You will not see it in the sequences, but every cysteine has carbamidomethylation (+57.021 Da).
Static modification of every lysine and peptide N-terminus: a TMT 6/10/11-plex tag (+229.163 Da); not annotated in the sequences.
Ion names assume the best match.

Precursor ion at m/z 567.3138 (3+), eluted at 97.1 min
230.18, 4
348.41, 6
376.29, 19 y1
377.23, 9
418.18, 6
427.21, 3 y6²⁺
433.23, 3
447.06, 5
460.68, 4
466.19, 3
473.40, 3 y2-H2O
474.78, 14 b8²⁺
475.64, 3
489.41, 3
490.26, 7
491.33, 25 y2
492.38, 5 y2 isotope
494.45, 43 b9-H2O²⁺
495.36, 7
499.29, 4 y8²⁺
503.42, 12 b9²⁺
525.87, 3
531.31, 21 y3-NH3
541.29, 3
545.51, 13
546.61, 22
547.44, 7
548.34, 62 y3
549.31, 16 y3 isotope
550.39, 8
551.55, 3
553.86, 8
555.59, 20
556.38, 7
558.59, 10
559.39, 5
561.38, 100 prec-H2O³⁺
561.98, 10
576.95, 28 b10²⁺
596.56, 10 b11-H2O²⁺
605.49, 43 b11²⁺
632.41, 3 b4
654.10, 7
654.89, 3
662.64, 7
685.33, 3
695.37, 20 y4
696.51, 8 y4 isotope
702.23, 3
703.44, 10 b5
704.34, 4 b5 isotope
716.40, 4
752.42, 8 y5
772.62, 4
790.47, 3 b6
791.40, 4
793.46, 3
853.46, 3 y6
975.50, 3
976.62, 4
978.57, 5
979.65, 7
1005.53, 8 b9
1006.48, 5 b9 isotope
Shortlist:
#1 TTLSASGTGFGDK (0.99)
Mods: only the fixed ones | Molecular formula: C68[13C]8H124N16[15N]2O25 | Precursor error: +0.1 ppm | Matched intensity: 67% | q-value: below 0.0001 | Organism: Homo sapiens | Residues whose order the peaks leave open: T1-S4

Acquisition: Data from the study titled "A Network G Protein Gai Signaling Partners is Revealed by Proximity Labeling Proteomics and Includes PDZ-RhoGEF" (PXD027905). Taxon: Homo sapiens. The digesting enzyme was trypsin. Recorded with CID fragmentation (instrument: Orbitrap Fusion). MS2 resolution: low (0.5 m/z tolerance).